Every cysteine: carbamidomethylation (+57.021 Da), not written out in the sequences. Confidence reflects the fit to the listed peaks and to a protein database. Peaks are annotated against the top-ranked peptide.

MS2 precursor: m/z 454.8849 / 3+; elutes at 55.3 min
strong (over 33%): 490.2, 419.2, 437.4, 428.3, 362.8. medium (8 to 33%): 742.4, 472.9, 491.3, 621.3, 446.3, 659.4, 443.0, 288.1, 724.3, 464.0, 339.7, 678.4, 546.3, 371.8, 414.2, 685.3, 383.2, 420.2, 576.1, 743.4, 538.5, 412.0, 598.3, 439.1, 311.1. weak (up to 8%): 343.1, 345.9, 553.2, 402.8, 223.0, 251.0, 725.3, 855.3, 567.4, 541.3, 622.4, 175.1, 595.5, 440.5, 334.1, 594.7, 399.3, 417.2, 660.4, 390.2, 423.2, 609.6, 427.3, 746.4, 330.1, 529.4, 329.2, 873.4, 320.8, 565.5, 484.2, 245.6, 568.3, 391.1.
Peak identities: y1 +R at 175.1, y2 +L at 288.1, y3 +M at 419.2, y4 +A at 490.2, y4++ at 245.6, y5 +M at 621.3, y5++ at 311.1, y6 +G at 678.4, y6++ at 339.7, y7++ +S at 383.2, y8++ +G at 412.0, b4 at 484.2, b5 +G at 541.3, b6 +G at 598.3, b7 +S at 685.3, b7++ at 343.1, b8 +G at 742.4, b8++ at 371.8, b9 +M at 873.4, b9++ at 437.4, b10++ +A at 472.9, b11++ +M at 538.5, b8-H2O at 724.3, b8-H2O++ at 362.8, b9-H2O at 855.3, b9-H2O++ at 428.3, y3 isotope at 420.2, y4 isotope at 491.3, y5 isotope at 622.4, b8 isotope at 743.4
Proposed sequence: HFQAGGSGMAMLR [99%]
PTMs: none
Elemental formula: C57H91N19O16S2
Calculated mass: 1361.6333 Da
Matched intensity: 70%
Cleavages seen: 9 of 12
From protein: Thiol-disulfide isomerase/thioredoxin (HNR31_002183, A0A7W0BZA5)
Residues: 125-137

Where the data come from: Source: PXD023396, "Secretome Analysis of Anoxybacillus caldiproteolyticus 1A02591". The sample comes from Thermaerobacillus caldiproteolyticus. Culture supernatant after 12 h at 55°C in casein medium; proteins precipitated with TCA/acetone, denatured in guanidine-HCl, reduced, alkylated, trypsin digested, ZipTip C18 desalted; LC-MS/MS on LTQ Orbitrap Elite. Sample details: strain: 1A02591; material: culture supernatant (secretome); medium: casein medium (0.3% casein, 0.2% yeast extract, artificial seawater, pH 7.5); time: 12 h growth at 55°C; extract: TCA/acetone precipitated proteins, trypsin digest; genome: JAEILW000000000. The sample was digested using trypsin. Acquisition details: instrument LTQ Orbitrap Elite, fragmentation CID. Fragment masses are of low resolution, good to about 0.5 m/z.